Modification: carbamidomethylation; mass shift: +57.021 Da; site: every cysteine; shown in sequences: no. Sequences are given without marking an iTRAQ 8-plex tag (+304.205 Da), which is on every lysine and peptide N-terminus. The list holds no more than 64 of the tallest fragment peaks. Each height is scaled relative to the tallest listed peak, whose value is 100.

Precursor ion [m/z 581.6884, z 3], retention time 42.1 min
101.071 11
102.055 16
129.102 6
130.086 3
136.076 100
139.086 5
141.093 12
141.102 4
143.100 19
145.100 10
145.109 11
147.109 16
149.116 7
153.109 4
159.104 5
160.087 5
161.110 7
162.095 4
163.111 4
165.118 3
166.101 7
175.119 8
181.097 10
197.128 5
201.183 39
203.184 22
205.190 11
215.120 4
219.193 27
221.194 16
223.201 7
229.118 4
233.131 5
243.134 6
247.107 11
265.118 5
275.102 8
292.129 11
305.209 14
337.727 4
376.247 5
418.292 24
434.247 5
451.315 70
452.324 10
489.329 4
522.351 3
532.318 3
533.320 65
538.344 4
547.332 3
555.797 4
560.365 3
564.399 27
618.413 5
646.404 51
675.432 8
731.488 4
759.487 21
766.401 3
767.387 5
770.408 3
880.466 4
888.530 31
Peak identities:
451.315 y1
564.399 y2
418.292 b1
533.320 b2
646.404 b3
759.487 b4
888.530 b5
675.432 y3-17
618.413 a3
731.488 a4
229.118 int(DL)
243.134 int(LE)
292.129 int(YQ)
101.071 immonium Q
102.055 immonium E
136.076 immonium Y
305.209 tag ion
Plausible peptides:
1. LDLLEYQLK - 99%
Mods: only the fixed ones
Molecular formula: C67[13C]14H135N17[15N]2O22
Precursor error: -0.3 ppm
Bonds covered: 7 of 8
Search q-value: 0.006
Stretches of unproven order: Y6-Q7

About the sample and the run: Taxon: Microcystis aeruginosa. Experimental condition: strain: FACHB-905; material: cells; medium: BG-11 with varied phosphorus; time: 7 days; mixed conditions: phosphorus 5.4 mg/L (2 replicates), 0.054 mg/L (3 replicates), 0 mg/L (3 replicates); fraction: SCX fraction 6. The digest was prepared with trypsin. Fragmentation was carried out by HCD, with Q Exactive HF as the instrument.